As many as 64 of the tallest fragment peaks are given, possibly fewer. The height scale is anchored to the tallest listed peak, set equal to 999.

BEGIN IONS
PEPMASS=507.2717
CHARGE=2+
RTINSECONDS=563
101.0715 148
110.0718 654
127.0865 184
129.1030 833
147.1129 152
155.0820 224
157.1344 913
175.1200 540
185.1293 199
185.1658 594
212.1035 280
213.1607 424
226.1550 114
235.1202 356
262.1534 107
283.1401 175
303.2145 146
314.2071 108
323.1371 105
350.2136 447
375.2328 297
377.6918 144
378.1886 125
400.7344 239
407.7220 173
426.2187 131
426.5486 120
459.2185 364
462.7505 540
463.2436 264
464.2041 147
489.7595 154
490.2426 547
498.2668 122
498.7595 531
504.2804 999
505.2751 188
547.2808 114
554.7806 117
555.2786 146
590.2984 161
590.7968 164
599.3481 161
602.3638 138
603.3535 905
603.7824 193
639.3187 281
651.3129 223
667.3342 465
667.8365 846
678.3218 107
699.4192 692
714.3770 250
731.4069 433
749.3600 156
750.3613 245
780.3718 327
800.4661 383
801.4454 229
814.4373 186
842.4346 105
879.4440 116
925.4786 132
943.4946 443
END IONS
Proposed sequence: AQT(-h2o)QVELSR
Match confidence: 90%
Chemical formula: C42H72N14O15 | Calculated mass: 1012.5302 Da | Precursor mass error: -1.3 ppm | Matched intensity: 31% | Bond coverage: 7 of 8 | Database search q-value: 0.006 | Species: Acididesulfobacillus acetoxydans | Neutral mass: 1012.529 Da | Order taken from the database: A1-Q2
What each peak is:
175.1200 y1
262.1534 y2
375.2328 y3
504.2804 y4
603.3535 y5
731.4069 y6
814.4373 y7
407.7220 y7 2+
283.1401 b3
639.3187 b6
714.3770 y6-NH3
925.4786 y8-NH3
462.7505 y8-H2O 2+
463.2436 y8-NH3 2+
498.2668 p-H2O 2+
498.7595 p-NH3 2+
101.0715 imm Q

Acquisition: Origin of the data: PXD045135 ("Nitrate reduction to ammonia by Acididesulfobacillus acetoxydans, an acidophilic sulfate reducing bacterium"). The sample originates from Acididesulfobacillus acetoxydans. Sample conditions: strain: DSM 29876; material: cells; medium: anoxic basal medium with glycerol and yeast extract; time: mid-exponential phase; treatment: nitrate as electron acceptor (20 mM nitrate). The digesting enzyme was trypsin. Instrument: Orbitrap Exploris 480, HCD.